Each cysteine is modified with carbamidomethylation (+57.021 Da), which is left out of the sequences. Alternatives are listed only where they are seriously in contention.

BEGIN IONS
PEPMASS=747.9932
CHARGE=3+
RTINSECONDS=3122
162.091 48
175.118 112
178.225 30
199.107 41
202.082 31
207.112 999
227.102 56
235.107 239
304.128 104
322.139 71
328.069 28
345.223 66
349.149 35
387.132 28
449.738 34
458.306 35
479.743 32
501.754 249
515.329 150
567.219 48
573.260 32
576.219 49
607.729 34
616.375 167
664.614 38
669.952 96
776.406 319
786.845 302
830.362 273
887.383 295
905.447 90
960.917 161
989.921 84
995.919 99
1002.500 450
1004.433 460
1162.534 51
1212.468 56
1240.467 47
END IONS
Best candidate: not identified
Measured neutral mass: 2240.958 Da

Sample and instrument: The origin of the sample is Mycolicibacterium smegmatis. Proteins were cut into peptides with trypsin. Instrument used: Orbitrap Fusion Lumos. Fragmentation used: HCD.